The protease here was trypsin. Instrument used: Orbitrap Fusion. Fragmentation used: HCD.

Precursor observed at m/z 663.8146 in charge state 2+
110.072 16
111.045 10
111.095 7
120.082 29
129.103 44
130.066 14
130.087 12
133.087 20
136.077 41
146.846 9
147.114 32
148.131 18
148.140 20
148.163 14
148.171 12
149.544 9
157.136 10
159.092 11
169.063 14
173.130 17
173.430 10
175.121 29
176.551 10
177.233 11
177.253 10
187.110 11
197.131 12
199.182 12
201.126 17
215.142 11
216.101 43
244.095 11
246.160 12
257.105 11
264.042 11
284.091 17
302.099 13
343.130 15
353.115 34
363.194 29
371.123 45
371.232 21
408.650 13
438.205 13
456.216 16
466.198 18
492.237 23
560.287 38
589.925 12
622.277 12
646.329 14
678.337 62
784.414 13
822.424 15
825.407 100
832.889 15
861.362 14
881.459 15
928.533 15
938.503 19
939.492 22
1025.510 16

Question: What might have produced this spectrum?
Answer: EGDSLFSVETDK
P(correct): 0.99

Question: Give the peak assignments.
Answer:
120.082 → immonium F
129.103 → y1-H2O
130.087 → y1-NH3
147.114 → y1
169.063 → b2-H2O
284.091 → b3-H2O
302.099 → b3
363.194 → y3
371.123 → b4-H2O
492.237 → y4
678.337 → y6
825.407 → y7
938.503 → y8
1025.510 → y9

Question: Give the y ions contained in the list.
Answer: y1, y3, y4, y6, y7, y8 and y9.

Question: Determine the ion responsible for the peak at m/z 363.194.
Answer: Identity of m/z 363.194: y3 - the last 3 residues (TDK), charge 1+.